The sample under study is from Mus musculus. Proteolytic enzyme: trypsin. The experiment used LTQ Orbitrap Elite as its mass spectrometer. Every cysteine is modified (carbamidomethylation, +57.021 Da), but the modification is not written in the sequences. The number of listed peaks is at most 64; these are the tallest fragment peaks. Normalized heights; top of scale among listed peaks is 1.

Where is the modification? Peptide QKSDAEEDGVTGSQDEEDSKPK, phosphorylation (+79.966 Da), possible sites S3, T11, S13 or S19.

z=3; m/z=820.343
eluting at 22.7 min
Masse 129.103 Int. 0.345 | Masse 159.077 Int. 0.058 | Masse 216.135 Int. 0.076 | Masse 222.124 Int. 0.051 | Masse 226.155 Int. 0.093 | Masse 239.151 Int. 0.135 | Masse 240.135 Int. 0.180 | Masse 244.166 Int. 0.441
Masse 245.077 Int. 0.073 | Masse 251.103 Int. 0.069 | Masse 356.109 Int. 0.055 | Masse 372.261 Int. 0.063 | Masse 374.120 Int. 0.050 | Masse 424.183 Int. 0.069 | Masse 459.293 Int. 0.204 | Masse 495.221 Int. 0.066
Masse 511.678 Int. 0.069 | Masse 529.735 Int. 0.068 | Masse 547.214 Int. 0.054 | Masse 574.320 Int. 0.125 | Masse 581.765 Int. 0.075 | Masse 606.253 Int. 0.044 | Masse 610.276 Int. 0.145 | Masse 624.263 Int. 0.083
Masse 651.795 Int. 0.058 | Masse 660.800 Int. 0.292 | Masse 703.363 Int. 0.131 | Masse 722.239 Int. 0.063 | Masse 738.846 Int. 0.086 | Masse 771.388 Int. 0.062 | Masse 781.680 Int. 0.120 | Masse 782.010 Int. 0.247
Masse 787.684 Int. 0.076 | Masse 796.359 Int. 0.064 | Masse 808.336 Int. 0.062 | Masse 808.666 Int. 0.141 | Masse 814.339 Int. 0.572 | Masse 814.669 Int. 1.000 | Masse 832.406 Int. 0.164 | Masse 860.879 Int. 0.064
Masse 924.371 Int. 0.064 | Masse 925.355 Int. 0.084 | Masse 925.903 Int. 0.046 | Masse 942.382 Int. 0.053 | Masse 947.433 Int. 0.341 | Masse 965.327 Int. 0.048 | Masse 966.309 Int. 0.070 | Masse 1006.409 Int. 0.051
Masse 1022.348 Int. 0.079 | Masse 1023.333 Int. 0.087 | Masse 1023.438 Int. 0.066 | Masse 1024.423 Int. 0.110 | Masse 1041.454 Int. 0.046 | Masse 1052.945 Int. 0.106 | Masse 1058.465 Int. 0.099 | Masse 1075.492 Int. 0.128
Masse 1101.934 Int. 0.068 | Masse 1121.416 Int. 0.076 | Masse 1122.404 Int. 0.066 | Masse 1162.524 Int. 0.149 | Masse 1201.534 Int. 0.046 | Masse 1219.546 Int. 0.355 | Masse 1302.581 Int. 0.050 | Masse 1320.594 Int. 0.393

The modification is on S3: QKS(+79.97)DAEEDGVTGSQDEEDSKPK. y12^2 at 660.800, y14^2 at 738.846 and y12 at 1320.594: consistent with S3, not with T11. There is a fit between y12^2 at 660.800, y11 at 1219.546 and y12 at 1320.594 and S3, and none between y12^2 at 660.800, y11 at 1219.546 and y12 at 1320.594 and S13. The ion evidence from y8 at 947.433, y11 at 1219.546 and y12 at 1320.594 matches a modified S3 and not a modification on S19.

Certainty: near certain, 99%
Peak annotations: [(129.103, "y1-H2O"), (159.077, "internal-TG"), (216.135, "internal-SK"), (226.155, "y2-H2O"), (239.151, "b2-H2O"), (240.135, "b2-NH3"), (244.166, "y2"), (245.077, "internal-ED"), (356.109, "internal-EED-H2O"), (372.261, "y3"), (374.120, "internal-EED"), (459.293, "y4"), (511.678, "b9-H2O^2"), (529.735, "y9-NH3^2"), (574.320, "y5"), (581.765, "y10^2"), (610.276, "y11^2"), (651.795, "y12-H2O^2"), (660.800, "y12^2"), (703.363, "y6"), (722.239, "b6-NH3"), (738.846, "y14^2"), (787.684, "p-H3PO4^3"), (796.359, "y15^2"), (814.339, "p-H2O^3"), (814.669, "p-NH3^3"), (832.406, "y7"), (860.879, "y16^2"), (942.382, "b9-H3PO4"), (947.433, "y8"), (965.327, "b8-H2O"), (966.309, "b8-NH3"), (1022.348, "b9-H2O"), (1023.333, "b9-NH3"), (1041.454, "b10-H3PO4"), (1052.945, "y20-H3PO4^2"), (1058.465, "y9-NH3"), (1075.492, "y9"), (1101.934, "y20^2"), (1121.416, "b10-H2O"), (1122.404, "b10-NH3"), (1162.524, "y10"), (1201.534, "y11-H2O"), (1219.546, "y11"), (1302.581, "y12-H2O"), (1320.594, "y12")]